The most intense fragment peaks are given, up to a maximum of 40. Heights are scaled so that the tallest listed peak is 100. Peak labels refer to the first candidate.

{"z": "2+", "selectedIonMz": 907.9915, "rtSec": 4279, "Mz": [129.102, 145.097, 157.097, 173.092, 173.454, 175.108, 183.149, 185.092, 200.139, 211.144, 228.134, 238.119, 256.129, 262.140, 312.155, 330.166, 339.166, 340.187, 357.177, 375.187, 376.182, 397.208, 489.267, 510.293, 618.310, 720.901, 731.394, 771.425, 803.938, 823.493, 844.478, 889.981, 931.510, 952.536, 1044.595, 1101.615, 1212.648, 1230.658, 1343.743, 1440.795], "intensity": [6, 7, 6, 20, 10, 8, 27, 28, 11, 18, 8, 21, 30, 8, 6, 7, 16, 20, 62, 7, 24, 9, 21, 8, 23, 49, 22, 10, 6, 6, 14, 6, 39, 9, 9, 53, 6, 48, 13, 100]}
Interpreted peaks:
129.102 → y1-H2O
145.097 → a2
173.092 → b2
183.149 → int(PI-CO)
200.139 → int(IN-CO)
211.144 → int(PI)
228.134 → int(IN)
256.129 → b3-H2O
262.140 → y2
340.187 → int(PIE)
357.177 → b4-H2O
375.187 → b4
376.182 → y3
397.208 → int(PIEG)
489.267 → y4
510.293 → int(PIEGL)
618.310 → y5
720.901 → y13^2
731.394 → y6
771.425 → y14^2
844.478 → y7
931.510 → y8
1044.595 → y9
1101.615 → y10
1212.648 → y11-H2O
1230.658 → y11
1343.743 → y12
1440.795 → y13
Candidates, best first: {"ATTTPIEGLSLLEINDK": "secure"}
PTMs: none; Calculated mass: 1813.9673 Da; Intensity explained: 84%; Bonds covered: 14 of 16; Species: Sulfurospirillum multivorans; Neutral mass: 1813.968 Da; Residues whose order the peaks leave open: A1-T2, D16-K17

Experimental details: Species in the dataset: Sulfurospirillum multivorans and Sulfurospirillum cavolei NBRC 109482. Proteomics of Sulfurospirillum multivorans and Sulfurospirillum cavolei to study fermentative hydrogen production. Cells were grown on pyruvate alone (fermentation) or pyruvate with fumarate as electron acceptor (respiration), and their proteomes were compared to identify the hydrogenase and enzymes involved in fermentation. Sample details: material: cells; extract: crude extract, short SDS gel cleanup. Proteins were cut into peptides with trypsin. Instrument and fragmentation method: Orbitrap Fusion, HCD.